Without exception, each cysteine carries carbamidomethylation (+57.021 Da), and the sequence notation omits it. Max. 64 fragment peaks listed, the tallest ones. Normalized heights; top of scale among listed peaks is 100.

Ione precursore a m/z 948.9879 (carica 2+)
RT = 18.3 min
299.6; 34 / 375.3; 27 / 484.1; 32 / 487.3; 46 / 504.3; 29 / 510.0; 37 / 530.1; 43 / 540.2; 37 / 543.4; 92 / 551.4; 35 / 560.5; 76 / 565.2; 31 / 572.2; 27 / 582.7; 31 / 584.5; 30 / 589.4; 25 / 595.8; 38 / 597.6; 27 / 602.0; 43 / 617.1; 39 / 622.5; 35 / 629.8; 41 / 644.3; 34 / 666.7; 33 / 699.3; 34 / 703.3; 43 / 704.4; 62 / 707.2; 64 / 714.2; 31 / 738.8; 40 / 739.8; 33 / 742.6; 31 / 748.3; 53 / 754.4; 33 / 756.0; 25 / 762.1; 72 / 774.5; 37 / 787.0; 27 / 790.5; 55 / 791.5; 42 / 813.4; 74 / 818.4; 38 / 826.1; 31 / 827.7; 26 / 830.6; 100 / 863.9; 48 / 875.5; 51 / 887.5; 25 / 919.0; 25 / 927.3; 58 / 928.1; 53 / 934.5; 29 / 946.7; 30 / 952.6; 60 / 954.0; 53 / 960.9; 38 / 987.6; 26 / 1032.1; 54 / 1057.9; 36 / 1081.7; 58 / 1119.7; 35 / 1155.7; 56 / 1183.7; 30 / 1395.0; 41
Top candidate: (+43.01)-GHHEAEIKPLAQSHATK
Est. probability: 0.60
Next best: (+43.01)-GHHEAELKPLAQSHATK (0.10); something unlisted (0.30)
Mass alone cannot separate the I and L versions.
Assignments (best match): b3 = 375.3, b4 = 504.3, y5 = 543.4, y11++ = 597.6, b6 = 704.4, y7 = 742.6, y14++ = 762.1, y15++ = 830.6, y9-H2O = 934.5, y9 = 952.6, b10 = 1155.7

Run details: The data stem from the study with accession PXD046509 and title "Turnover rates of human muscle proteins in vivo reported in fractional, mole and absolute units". The analysed material came from Homo sapiens. The peptides come from proteins digested with trypsin. Fragmentation: HCD; instrument: Q Exactive HF. Fragment tolerance: 0.5 m/z.